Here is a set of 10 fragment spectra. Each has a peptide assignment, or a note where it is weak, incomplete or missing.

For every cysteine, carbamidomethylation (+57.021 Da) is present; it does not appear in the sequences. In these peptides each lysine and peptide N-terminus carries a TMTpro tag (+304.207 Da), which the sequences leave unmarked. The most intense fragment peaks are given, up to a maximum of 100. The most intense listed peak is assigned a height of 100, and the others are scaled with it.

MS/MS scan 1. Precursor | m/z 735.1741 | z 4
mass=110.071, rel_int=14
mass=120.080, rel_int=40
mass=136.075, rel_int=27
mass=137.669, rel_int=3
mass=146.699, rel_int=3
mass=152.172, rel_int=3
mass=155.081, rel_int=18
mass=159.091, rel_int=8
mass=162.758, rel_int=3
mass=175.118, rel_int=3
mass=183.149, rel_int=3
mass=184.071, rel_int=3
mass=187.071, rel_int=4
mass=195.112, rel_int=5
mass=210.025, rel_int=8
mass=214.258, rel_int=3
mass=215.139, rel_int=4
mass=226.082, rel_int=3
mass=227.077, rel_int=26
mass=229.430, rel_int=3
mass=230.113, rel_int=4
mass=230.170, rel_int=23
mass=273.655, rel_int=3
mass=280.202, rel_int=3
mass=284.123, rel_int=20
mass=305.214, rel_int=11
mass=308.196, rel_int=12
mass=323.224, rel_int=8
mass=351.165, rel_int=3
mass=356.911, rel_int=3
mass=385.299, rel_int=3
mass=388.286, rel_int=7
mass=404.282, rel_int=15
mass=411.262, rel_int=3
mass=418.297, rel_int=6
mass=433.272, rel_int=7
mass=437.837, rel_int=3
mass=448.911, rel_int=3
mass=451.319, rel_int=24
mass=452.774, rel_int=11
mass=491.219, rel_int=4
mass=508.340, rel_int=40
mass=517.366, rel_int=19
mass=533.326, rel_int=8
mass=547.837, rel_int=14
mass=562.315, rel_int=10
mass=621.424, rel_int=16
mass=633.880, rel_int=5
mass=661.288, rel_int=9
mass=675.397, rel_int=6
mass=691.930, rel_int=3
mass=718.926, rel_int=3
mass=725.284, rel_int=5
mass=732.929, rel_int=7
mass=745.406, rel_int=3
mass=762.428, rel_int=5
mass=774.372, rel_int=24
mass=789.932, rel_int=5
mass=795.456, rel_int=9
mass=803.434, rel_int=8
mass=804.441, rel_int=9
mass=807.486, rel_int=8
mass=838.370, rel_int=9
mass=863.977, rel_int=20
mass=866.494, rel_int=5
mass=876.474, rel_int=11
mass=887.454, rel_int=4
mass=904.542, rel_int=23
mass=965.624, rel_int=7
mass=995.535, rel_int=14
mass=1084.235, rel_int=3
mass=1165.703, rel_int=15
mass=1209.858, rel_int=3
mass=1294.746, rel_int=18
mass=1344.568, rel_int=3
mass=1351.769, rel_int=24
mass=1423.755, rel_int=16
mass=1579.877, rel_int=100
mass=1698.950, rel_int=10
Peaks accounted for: immonium F = 120.080; PG internal = 155.081; EG internal = 187.071; PP internal = 195.112; PGE internal = 284.123; whole tag = 305.214; PPL internal = 308.196; b1 = 418.297; y1 = 451.319; y6^2 = 452.774; y2 = 508.340; b2 = 533.326; b4^2 = 547.837; y3 = 621.424; b8^2 = 732.929; KEAE internal = 762.428; y5 = 807.486; b10^2 = 863.977; y6 = 904.542; b3 = 965.624; b5 = 1165.703; b6 = 1294.746; b7 = 1351.769; b9 = 1579.877
Peptide: LN(deam)KEAEGLDFPPLPGELGK, probability 0.99
Molecular formula: C116[13C]21H220N24[15N]6O39; Calculated mass: 2936.6681 Da; Bond coverage: 15 of 18; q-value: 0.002; Measured neutral mass: 2936.667 Da; Residues whose order the peaks leave open: P11-L13, G15-E16

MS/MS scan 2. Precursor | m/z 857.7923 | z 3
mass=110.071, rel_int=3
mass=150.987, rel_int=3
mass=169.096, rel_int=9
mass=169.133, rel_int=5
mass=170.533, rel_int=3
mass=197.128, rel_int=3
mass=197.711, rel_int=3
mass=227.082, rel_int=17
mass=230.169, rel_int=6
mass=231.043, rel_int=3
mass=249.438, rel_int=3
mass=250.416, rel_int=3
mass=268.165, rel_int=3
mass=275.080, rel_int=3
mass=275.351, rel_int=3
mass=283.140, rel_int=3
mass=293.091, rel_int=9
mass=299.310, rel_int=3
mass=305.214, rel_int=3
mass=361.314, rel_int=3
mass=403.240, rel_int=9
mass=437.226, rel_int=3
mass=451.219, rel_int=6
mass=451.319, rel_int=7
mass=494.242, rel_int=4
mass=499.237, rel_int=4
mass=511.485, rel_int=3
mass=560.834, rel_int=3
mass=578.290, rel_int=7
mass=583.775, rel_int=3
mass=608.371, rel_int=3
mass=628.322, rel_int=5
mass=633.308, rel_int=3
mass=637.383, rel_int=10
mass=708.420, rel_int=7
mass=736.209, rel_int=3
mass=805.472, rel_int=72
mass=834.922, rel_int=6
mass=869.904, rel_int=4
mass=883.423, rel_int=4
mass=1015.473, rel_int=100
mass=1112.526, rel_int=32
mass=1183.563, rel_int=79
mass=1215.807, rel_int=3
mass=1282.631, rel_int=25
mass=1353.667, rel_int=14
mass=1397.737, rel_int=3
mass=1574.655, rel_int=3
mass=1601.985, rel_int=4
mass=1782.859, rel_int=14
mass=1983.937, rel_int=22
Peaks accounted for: immonium H = 110.071; PA internal = 169.096; VP-CO internal = 169.133; VP internal = 197.128; PAV internal = 268.165; NPA internal = 283.140; whole tag = 305.214; y5^2 = 403.240; b6^2 = 451.219; y1 = 451.319; b7-H2O^2 = 499.237; b9-NH3^2 = 583.775; b10-NH3^2 = 633.308; y3 = 637.383; y4 = 708.420; y5 = 805.472; b6-H2O = 883.423; b7 = 1015.473; b8 = 1112.526; b9 = 1183.563; b10 = 1282.631; b11 = 1353.667
Peptide: THGGDENPAVANISVPAGEK, probability 0.99
Molecular formula: C98[13C]14H181N27[15N]4O37; Calculated mass: 2570.3586 Da; Bond coverage: 10 of 19; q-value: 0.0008; Measured neutral mass: 2570.355 Da; Specificity: one end was not made by the enzyme; Residues whose order the peaks leave open: T1-E6, N12-V15, G18-E19

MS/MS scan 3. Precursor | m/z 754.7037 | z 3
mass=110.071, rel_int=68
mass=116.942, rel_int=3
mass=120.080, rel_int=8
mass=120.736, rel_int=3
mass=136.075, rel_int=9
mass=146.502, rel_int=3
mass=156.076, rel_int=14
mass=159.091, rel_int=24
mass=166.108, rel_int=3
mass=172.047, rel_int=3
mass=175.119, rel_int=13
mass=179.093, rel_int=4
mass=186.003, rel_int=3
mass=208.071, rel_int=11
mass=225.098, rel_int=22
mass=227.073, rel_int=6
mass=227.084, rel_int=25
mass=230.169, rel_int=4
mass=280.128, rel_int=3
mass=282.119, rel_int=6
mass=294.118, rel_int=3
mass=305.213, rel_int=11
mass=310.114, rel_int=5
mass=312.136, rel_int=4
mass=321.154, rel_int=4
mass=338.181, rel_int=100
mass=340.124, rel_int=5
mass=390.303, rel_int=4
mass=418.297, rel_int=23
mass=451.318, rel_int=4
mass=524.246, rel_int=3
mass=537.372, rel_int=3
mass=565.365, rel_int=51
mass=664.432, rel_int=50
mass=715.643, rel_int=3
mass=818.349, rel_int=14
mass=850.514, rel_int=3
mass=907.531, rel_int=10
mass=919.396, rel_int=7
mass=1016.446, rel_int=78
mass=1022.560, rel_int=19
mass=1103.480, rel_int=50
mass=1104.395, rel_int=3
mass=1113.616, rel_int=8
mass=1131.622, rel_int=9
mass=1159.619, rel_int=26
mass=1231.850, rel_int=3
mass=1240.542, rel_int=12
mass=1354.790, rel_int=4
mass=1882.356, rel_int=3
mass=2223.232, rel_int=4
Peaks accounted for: immonium H = 110.071; immonium F = 120.080; immonium Y = 136.075; immonium W = 159.091; y1 = 175.119; HS internal = 225.098; whole tag = 305.213; GN(deam)H internal = 310.114; y2-NH3 = 321.154; y2 = 338.181; N(deam)HS internal = 340.124; a1 = 390.303; b1 = 418.297; y4 = 524.246; a2 = 537.372; b2 = 565.365; b3 = 664.432; y6 = 818.349; b4 = 850.514; b5 = 907.531; y7 = 919.396; y8 = 1016.446; b6 = 1022.560; y9 = 1103.480; a7 = 1131.622; b7 = 1159.619; y10 = 1240.542
Peptide: LFVWGN(deam)HSPTMYADYR, probability 0.90
Molecular formula: C99[13C]7H149N23[15N]2O28S; Calculated mass: 2261.0900 Da; Bond coverage: 13 of 15; Measured neutral mass: 2261.089 Da; Residues whose order the peaks leave open: M11-Y12, A13-D14

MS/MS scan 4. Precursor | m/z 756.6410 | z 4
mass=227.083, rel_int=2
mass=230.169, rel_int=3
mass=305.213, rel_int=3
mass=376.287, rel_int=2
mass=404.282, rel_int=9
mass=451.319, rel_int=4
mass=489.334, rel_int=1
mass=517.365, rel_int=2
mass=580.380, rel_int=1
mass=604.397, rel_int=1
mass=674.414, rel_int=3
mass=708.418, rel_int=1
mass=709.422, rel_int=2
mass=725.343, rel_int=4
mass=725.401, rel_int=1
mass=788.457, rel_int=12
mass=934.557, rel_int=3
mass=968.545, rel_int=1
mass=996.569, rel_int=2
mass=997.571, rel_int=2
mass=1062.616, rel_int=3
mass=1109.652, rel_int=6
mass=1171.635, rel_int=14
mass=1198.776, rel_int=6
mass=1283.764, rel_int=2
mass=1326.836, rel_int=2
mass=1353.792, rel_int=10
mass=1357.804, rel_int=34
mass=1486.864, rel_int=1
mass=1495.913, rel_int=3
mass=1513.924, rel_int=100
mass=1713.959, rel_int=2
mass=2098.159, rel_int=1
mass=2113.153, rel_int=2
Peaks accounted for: whole tag = 305.213; y1 = 451.319; b4 = 725.343; y5 = 1198.776
Peptide: M(ox)SDAPLTDCPACN(deam)APAFKK, probability 0.50; M(ox)SDAPLTDCPACNAPAFKK isolated at M+1, probability 0.10; anything else, probability 0.40
Measured neutral mass: 3022.535 Da

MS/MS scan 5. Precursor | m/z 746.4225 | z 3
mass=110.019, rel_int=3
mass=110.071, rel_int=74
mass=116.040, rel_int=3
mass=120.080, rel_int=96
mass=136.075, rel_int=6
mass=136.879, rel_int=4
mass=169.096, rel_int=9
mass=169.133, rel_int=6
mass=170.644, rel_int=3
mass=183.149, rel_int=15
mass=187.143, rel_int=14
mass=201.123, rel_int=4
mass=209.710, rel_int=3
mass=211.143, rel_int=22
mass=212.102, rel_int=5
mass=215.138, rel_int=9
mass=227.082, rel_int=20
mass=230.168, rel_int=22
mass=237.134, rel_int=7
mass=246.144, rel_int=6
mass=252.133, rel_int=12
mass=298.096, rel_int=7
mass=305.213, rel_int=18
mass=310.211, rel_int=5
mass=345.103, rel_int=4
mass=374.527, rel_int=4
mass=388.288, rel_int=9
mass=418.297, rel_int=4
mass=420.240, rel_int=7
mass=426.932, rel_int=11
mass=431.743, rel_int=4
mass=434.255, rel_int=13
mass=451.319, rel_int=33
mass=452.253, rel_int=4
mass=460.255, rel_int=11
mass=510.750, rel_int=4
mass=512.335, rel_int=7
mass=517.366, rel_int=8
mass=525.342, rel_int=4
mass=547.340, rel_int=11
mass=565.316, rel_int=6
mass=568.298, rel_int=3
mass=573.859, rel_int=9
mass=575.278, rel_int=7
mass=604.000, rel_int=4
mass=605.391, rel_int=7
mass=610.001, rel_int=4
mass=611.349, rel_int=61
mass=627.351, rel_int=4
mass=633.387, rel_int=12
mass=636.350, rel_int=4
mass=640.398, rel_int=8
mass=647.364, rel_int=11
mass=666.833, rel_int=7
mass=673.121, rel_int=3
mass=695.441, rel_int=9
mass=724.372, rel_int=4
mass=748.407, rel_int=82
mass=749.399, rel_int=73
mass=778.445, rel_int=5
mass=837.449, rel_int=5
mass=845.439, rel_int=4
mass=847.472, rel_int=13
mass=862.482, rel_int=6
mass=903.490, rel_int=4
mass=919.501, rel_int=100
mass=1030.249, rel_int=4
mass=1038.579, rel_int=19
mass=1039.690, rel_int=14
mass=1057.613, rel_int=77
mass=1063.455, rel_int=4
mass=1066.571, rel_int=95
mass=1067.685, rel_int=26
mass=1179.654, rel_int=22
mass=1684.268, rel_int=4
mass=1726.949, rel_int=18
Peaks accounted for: immonium H = 110.071; immonium F = 120.080; IP-CO internal = 183.149; LS internal = 201.123; IP internal = 211.143; VH internal = 237.134; HC internal = 298.096; whole tag = 305.213; PLV internal = 310.211; b1 = 434.255; y1 = 451.319; b2 = 547.340; y2 = 611.349; y3 = 748.407; b4 = 749.399; y4 = 847.472; b5 = 862.482; b6 = 919.501; a7 = 1038.579; y6 = 1057.613; b7 = 1066.571; b8 = 1179.654
Peptide: ELSDLGFIPLVHCK isolated at M+1, probability 0.90
Molecular formula: C90[13C]14H168N20[15N]4O27S; Calculated mass: 2235.2583 Da; Bond coverage: 11 of 13; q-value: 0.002; Measured neutral mass: 2236.246 Da (M+1 peak); Residues whose order the peaks leave open: S3-D4, P9-L10

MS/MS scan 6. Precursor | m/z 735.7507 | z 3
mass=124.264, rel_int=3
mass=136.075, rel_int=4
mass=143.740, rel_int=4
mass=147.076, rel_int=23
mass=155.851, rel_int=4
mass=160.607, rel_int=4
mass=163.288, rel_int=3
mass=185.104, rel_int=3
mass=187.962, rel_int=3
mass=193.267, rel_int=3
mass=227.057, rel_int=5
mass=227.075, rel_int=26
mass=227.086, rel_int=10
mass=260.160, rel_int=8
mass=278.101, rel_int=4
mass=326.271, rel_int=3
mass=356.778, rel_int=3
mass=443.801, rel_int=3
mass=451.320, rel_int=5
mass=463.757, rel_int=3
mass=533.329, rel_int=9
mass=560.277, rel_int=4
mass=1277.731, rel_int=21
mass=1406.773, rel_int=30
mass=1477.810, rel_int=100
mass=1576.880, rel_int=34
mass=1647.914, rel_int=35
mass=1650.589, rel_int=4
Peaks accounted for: y1 = 147.076; y2 = 260.160; b4^2 = 533.329; b6 = 1277.731; b7 = 1406.773; b8 = 1477.810; b9 = 1576.880; b10 = 1647.914
Peptide: KDVNPDEAVAVGAAIQ, probability 0.99
Molecular formula: C84[13C]14H163N21[15N]4O31; Calculated mass: 2204.2298 Da; Bond coverage: 8 of 15; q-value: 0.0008; Measured neutral mass: 2204.230 Da; Specificity: one end was not made by the enzyme; Residues whose order the peaks leave open: K1-N4, P5-D6, V11-A14

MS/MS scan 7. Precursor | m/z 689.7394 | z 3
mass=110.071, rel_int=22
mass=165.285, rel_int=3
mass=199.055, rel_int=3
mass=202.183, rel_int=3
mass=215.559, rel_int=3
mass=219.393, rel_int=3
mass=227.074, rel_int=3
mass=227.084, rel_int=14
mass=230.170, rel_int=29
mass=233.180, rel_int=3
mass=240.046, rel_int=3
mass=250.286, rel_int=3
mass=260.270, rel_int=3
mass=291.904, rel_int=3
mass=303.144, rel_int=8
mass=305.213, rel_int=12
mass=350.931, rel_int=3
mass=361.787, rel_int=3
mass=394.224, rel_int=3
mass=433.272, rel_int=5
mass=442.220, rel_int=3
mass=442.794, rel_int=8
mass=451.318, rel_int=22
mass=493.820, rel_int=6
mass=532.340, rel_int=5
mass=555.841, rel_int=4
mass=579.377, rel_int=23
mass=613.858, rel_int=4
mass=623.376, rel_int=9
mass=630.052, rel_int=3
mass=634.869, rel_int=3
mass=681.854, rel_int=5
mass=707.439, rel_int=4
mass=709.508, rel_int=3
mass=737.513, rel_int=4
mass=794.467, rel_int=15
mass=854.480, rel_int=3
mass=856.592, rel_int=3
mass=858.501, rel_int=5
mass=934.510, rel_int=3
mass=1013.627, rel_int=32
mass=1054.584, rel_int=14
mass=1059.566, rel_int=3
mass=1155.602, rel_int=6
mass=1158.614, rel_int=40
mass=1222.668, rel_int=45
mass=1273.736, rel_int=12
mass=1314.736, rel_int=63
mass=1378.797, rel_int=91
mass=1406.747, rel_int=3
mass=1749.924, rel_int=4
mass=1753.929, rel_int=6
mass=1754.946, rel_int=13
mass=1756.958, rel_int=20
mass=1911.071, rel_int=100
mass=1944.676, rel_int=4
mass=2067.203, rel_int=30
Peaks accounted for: -
Peptide: no reliable match
Measured neutral mass: 2066.196 Da

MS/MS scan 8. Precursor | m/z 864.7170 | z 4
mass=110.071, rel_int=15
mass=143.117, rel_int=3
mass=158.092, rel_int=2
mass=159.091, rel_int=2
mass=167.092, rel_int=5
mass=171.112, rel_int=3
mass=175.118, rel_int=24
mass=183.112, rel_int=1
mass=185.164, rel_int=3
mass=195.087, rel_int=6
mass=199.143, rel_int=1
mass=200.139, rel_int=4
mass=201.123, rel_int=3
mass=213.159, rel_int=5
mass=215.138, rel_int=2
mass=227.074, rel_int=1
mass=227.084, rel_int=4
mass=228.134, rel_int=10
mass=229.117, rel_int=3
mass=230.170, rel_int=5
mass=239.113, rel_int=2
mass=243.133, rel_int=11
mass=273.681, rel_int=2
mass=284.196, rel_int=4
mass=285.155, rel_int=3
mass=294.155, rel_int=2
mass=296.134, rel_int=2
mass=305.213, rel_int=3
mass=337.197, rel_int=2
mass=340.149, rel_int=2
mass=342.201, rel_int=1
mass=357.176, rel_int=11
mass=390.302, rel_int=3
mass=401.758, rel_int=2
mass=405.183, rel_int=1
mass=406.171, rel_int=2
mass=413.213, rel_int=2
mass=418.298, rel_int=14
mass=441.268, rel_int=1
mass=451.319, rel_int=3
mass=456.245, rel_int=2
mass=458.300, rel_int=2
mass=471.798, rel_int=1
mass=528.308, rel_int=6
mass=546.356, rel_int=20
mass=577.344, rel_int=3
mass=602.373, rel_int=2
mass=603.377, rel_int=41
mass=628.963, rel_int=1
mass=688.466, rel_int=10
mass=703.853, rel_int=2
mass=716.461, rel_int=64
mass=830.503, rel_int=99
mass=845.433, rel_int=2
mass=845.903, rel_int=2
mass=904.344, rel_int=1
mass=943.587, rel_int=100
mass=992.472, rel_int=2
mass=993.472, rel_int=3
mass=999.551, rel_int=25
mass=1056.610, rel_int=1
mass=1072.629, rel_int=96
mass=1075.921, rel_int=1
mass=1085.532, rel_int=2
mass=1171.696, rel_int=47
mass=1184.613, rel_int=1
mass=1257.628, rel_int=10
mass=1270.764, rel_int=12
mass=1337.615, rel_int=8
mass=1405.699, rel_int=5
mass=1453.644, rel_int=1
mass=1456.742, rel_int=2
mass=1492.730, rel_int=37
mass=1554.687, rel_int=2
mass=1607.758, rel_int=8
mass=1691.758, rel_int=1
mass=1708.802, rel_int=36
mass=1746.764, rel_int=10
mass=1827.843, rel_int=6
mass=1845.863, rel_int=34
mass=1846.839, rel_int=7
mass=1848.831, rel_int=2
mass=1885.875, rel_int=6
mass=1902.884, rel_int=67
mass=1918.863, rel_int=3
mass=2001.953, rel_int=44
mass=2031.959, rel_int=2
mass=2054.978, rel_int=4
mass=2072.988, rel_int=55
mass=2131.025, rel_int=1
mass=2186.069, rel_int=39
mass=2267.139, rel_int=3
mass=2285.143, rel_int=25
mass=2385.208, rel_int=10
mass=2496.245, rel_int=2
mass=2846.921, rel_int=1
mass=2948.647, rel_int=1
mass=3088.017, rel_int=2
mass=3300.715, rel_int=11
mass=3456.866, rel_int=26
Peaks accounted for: -
Peptide: none found
Measured neutral mass: 3454.839 Da

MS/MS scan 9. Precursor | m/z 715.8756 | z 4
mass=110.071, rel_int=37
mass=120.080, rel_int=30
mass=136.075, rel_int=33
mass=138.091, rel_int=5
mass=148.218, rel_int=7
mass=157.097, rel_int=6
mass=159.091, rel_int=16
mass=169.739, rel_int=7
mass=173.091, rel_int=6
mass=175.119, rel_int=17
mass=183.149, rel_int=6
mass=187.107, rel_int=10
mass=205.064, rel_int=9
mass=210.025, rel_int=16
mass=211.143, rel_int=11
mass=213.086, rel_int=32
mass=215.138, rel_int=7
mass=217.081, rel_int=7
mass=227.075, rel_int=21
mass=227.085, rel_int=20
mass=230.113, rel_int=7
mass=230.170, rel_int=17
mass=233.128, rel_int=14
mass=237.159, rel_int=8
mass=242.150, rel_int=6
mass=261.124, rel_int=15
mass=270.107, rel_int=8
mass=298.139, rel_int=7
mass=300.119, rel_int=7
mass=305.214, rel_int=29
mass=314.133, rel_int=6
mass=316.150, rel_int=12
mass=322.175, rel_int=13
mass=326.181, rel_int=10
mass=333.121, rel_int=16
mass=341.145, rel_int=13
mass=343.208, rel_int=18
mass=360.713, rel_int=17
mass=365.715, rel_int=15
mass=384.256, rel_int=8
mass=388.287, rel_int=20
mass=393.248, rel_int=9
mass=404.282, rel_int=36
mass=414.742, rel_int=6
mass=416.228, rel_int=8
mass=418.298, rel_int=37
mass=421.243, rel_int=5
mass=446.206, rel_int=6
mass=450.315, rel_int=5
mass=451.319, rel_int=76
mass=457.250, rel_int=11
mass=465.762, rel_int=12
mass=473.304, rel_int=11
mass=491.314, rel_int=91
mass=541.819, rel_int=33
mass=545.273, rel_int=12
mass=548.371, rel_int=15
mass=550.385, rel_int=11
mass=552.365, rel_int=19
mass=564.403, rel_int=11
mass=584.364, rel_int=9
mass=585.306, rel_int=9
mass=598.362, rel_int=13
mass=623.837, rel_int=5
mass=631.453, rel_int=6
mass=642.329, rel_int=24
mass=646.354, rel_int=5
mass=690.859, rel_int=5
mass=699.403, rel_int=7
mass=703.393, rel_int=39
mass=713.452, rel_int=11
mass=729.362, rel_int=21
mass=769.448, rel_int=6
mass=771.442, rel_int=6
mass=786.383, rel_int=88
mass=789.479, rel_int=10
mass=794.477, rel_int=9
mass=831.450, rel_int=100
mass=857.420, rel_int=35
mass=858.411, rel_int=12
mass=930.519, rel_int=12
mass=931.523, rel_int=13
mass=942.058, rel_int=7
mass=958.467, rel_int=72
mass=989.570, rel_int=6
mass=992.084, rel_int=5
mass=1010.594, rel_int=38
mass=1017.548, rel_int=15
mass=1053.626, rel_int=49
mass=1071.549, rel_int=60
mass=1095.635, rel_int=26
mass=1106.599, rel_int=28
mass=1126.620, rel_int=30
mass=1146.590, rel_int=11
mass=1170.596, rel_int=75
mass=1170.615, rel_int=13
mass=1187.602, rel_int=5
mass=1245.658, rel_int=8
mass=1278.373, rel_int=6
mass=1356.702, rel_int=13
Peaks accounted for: -
Peptide: unidentified
Measured neutral mass: 2859.473 Da

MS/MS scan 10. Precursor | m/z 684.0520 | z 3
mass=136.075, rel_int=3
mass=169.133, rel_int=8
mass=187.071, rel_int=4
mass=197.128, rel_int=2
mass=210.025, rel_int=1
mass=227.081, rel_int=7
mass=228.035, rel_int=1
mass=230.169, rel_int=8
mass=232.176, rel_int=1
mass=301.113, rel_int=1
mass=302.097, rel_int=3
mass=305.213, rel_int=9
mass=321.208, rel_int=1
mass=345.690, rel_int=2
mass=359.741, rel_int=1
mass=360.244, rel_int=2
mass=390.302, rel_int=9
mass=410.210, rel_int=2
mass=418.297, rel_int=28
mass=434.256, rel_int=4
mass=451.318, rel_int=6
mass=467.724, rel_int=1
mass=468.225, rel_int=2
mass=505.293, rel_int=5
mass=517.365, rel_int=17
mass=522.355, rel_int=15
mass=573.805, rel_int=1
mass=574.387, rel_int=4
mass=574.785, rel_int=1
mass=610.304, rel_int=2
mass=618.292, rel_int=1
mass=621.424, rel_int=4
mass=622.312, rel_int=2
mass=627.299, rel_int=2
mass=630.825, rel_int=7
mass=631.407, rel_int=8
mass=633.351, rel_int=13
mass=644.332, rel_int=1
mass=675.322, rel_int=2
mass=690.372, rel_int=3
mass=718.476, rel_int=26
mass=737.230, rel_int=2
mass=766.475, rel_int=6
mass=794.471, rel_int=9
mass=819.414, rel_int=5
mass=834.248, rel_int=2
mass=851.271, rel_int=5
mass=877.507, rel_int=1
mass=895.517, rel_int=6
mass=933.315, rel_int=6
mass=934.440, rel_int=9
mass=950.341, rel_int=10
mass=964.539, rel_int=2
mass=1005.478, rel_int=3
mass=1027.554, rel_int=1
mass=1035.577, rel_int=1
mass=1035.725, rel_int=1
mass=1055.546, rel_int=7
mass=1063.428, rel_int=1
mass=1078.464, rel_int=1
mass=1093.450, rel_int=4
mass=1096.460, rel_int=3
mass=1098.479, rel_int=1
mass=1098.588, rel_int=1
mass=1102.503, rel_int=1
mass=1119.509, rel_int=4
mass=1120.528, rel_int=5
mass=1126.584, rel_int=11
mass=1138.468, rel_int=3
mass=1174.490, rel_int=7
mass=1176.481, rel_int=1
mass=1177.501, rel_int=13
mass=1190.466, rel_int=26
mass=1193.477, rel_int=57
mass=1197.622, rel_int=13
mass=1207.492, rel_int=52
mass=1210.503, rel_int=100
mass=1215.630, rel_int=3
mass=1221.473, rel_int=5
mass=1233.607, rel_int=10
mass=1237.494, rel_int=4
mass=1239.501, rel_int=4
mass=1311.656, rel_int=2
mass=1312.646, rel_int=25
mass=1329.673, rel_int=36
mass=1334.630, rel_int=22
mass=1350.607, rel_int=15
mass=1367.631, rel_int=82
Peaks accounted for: whole tag = 305.213; y4^2 = 359.741; y4^2+i = 360.244; b1 = 434.256; y1 = 451.318; b2 = 505.293; y2 = 522.355; y3 = 621.424; b3 = 633.351; b4 = 690.372; y4 = 718.476; b5 = 819.414; b6 = 934.440; b7 = 1005.478; b8-NH3 = 1102.503
Peptide: EAQGEDANLVPVAK isolated at M+1, probability 0.65; EAQGEDAN(deam)LVPVAK, probability 0.20
Measured neutral mass: 2049.134 Da (M+1 peak)

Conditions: The peptides come from proteins digested with trypsin. Mass spectrometer used: Orbitrap Exploris 480. Multiply charged fragments may be listed at their singly charged m/z, since the data were charge-deconvoluted.